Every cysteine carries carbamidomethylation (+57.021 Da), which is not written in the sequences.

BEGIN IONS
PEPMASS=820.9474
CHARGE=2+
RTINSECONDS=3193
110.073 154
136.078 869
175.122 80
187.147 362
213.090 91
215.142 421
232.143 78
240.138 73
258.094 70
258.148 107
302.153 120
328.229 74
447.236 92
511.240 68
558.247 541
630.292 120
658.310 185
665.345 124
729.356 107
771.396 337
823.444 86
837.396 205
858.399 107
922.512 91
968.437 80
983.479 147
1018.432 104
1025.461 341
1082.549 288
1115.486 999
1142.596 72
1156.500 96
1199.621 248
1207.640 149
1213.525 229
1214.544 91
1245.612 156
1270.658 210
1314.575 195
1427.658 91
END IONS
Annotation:
y1	175.122
y7	823.444
y8	922.512
y10	1142.596
y11	1199.621
y12	1270.658
b3	258.148
b3-18	240.138
Y immonium	136.078
Candidate peptides: {"VGTIAGGYVTEGFITR": "almost certain"}
PTMs: none
Monoisotopic mass: 1639.8570 Da
Bonds covered: 7 of 15
Protein: Translation initiation factor IF-2 (infB, A0AAW9JZQ6)
Order not fixed by the main ion series: V1-T3, G7-Y8, T10-T15
Looks chimeric with: IEMHFLPDVYVPCEVCHGTR [z=3] - b4 511.240, b5 658.310, y6 729.356, b6 771.396, y7 858.399, b8 983.479, y8 1018.432, b9 1082.549, y9 1115.486, b10 1245.612

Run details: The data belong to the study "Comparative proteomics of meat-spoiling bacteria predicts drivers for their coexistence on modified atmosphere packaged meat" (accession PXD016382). Sample details: material: bacterial cells; medium: meat simulation medium; time: exponential growth phase. The sample was digested using trypsin. Fragmentation: HCD; instrument: Q Exactive HF-X.